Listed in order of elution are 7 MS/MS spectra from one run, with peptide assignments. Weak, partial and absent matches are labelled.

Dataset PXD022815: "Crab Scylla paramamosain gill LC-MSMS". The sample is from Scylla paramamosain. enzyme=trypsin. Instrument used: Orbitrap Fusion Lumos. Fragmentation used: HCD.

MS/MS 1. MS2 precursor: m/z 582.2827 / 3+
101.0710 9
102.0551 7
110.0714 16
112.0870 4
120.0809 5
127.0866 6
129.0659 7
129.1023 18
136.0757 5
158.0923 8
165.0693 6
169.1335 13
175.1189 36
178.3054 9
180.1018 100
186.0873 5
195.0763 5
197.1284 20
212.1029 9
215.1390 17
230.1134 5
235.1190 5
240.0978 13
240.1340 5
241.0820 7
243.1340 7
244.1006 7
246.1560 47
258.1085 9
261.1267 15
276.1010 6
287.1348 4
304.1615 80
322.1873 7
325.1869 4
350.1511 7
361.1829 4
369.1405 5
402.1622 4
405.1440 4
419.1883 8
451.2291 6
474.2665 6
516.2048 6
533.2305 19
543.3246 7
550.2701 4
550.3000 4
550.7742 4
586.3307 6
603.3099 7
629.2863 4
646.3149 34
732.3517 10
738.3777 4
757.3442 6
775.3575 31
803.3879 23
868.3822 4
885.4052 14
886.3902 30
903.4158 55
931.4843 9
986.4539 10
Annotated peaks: 175.1189 y1 +R, 246.1560 y2 +A, 361.1829 y3 +D, 474.2665 y4 +I, 603.3099 y5 +E, 732.3517 y6 +E, 803.3879 y7 +A, 931.4843 y8 +K, 243.1340 b2 +IE, 158.0923 y1-NH3, 215.1390 a2, 101.0710 immonium Q, 102.0551 immonium E, 112.0870 immonium R-NH3
Interpretation: IEQEANEKAEEIDAR, secure
Monoisotopic mass: 1743.8275 Da

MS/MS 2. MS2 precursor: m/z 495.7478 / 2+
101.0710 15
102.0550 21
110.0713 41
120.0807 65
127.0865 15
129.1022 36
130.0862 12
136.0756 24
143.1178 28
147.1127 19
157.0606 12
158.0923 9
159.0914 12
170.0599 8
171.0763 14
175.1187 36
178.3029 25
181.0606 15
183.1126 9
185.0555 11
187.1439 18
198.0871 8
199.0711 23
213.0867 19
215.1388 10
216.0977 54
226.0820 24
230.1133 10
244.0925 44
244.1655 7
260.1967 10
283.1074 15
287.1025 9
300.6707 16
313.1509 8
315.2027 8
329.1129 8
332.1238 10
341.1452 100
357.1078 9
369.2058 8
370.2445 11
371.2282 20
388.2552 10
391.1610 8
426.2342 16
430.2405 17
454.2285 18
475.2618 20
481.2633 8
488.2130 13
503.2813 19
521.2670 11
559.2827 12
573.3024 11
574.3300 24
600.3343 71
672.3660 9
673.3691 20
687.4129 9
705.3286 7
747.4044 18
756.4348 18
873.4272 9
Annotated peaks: 147.1127 y1 +K, 260.1967 y2 +I, 388.2552 y3 +Q, 503.2813 y4 +D, 600.3343 y5 +P, 300.6707 y5(2+), 747.4044 y6 +F, 244.0925 b2 +NE, 391.1610 b3 +F, 488.2130 b4 +P, 129.1022 y1-H2O, 130.0862 y1-NH3, 370.2445 y3-H2O, 371.2282 y3-NH3, 226.0820 b2-H2O, 216.0977 a2, 341.1452 internal PDQ, 454.2285 internal PDQI, 101.0710 immonium Q, 102.0550 immonium E, 120.0807 immonium F
Interpretation: NEFPDQIK, secure
Monoisotopic mass: 989.4818 Da

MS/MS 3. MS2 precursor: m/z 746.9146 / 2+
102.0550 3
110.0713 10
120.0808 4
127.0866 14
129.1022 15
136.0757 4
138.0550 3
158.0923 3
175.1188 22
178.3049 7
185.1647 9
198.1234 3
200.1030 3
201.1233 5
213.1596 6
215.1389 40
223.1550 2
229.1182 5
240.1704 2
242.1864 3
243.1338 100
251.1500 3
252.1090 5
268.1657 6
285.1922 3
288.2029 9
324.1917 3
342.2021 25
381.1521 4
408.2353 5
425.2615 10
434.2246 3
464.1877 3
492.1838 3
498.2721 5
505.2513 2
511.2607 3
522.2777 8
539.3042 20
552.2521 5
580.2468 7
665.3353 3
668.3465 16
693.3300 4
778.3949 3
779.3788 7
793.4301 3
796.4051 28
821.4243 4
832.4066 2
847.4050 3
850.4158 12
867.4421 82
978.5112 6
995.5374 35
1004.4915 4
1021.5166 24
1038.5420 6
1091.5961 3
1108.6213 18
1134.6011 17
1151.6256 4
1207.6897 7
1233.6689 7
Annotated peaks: 175.1188 y1 +R, 288.2029 y2 +I, 425.2615 y3 +H, 539.3042 y4 +N, 668.3465 y5 +E, 796.4051 y6 +Q, 867.4421 y7 +A, 434.2246 y7(2+), 1038.5420 y8 +K[Carbamyl], 1151.6256 y9 +L, 243.1338 b2 +LE, 342.2021 b3 +V, 158.0923 y1-NH3, 408.2353 y3-NH3, 522.2777 y4-NH3, 778.3949 y6-H2O, 779.3788 y6-NH3, 850.4158 y7-NH3, 1021.5166 y8-NH3, 511.2607 y8-NH3(2+), 1134.6011 y9-NH3, 1233.6689 y10-NH3, 324.1917 b3-H2O, 215.1389 a2, 185.1647 internal VL-CO, 200.1030 internal AQ, 201.1233 internal EV-CO, 213.1596 internal VL, 223.1550 internal HI-CO, 229.1182 internal EV, 251.1500 internal HI, 252.1090 internal NH, 285.1922 internal LK[Carbamyl], 381.1521 internal ENH, 102.0550 immonium E, 110.0713 immonium H
Interpretation: LEVLK[Carbamyl]AQENHIR, favoured

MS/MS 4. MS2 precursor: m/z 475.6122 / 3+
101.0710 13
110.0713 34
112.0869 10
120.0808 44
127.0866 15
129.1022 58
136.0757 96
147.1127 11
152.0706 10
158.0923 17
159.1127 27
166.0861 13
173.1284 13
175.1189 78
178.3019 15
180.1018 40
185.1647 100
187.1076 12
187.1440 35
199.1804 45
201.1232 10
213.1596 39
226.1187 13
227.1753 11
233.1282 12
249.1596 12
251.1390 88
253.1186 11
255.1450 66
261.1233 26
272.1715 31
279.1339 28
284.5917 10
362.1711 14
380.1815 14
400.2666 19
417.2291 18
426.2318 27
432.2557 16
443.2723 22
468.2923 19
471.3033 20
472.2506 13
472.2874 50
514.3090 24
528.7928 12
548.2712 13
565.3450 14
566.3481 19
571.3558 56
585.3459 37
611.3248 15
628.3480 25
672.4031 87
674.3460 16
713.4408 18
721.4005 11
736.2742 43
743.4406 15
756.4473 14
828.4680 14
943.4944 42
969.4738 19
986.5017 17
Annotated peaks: none made
Interpretation: unidentified

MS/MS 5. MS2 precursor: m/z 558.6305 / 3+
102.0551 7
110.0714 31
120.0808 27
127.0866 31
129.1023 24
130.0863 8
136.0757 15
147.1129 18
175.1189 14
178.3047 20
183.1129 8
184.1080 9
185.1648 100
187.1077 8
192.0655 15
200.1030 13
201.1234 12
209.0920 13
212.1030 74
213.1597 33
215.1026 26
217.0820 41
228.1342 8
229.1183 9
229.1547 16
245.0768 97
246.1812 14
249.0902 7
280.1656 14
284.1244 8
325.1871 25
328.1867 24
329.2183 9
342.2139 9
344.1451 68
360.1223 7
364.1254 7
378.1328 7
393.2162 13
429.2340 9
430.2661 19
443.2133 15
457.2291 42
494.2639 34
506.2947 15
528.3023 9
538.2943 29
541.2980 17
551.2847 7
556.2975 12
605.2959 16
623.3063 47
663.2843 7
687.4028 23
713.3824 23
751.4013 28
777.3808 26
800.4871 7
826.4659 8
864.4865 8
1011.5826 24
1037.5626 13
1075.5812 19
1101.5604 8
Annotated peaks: none made
Interpretation: not identified

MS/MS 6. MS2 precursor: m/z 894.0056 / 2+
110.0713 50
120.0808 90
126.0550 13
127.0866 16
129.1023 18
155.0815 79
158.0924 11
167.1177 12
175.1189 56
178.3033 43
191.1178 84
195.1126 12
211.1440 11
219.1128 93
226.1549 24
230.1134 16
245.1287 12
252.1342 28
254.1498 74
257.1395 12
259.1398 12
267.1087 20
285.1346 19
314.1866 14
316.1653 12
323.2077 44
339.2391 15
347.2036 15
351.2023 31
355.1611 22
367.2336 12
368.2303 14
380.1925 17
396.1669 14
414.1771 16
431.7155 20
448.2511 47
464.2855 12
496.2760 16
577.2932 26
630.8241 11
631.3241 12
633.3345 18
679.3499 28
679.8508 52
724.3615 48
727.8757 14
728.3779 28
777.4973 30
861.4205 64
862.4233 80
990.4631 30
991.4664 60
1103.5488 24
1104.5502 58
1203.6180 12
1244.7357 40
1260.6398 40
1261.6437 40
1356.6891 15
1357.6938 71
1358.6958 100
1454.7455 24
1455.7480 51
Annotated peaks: 175.1189 y1 +R, 777.4973 y7, 1244.7357 y11, 158.0924 y1-NH3, 368.2303 y3-NH3, 167.1177 b2-H2O
Interpretation: ALTQEPEQIPVPVPLR, uncertain

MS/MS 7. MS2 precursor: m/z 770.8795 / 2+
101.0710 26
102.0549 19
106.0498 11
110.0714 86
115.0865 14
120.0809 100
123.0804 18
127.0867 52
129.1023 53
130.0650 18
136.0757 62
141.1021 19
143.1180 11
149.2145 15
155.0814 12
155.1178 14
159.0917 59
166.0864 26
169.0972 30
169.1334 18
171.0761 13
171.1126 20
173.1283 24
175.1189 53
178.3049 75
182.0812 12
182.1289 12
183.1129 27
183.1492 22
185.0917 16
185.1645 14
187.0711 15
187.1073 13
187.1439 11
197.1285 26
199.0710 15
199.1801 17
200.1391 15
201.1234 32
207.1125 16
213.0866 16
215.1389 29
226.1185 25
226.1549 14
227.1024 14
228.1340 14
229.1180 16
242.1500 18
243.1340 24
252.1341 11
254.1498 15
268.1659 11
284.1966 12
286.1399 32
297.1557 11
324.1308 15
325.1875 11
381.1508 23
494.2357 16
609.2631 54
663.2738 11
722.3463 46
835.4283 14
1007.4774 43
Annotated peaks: 106.0498 y1 +S, 187.0711 b2 +DA, 324.1308 b3 +H, 381.1508 b4 +G, 494.2357 b5 +I, 609.2631 b6 +D, 722.3463 b7 +I, 835.4283 b8 +L, 1007.4774 b10 +GD, 284.1966 internal ILG, 286.1399 internal GID, 102.0549 immonium E, 110.0714 immonium H
Interpretation: DAHGIDILGDVIESS, secure
Monoisotopic mass: 1539.7417 Da